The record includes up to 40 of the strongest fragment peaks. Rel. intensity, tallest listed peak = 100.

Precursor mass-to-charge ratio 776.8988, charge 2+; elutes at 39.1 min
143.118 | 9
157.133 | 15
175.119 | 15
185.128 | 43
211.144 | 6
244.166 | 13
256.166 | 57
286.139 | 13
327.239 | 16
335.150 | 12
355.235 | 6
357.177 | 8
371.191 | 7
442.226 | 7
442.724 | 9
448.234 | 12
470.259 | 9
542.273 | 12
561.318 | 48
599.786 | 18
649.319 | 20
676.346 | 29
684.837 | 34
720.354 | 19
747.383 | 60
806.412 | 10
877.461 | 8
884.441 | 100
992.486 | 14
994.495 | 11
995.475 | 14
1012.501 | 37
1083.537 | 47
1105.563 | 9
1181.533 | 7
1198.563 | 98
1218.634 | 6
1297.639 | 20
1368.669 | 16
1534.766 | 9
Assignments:
175.119  y1 +R
335.150  y2 +C(+57.02)
448.234  y3 +L
561.318  y4 +L
676.346  y5 +D
747.383  y6 +A
884.441  y7 +H
442.724  y7 2+
1012.501  y8 +Q
1083.537  y9 +A
542.273  y9 2+
1198.563  y10 +D
599.786  y10 2+
1297.639  y11 +V
649.319  y11 2+
1368.669  y12 +A
684.837  y12 2+
720.354  y13 2+ +A
185.128  b2 +LA
256.166  b3 +A
355.235  b4 +V
470.259  b5 +D
806.412  b8 +AQH
877.461  b9 +A
992.486  b10 +D
1105.563  b11 +L
994.495  y8-H2O
995.475  y8-NH3
1181.533  y10-NH3
157.133  a2
327.239  a4
286.139  int. AVD
357.177  int. AAVD
Ranked matches: {"LAAVDAQHADLLC(+57.02)R": "99%"}
Modified residues: carbamidomethylation on C13; Precursor mass error: +0.2 ppm; Intensity explained: 94%; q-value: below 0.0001; Protein match: Non-repetitive nucleoporin (SMACR_01145, A0A8S8ZP08); Location: 1068-1081; Species: Sordaria macrospora

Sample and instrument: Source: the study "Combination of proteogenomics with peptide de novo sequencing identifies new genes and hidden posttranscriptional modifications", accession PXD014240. This one is from Sordaria macrospora. Conditions of this sample: strain: R19027 (wild type); genotype: wild type; genome: PRJNA391581; material: mycelium; time: 7 days; medium: BMM liquid medium; method: trypsin digestion, pH 8. The enzyme used for digestion was trypsin.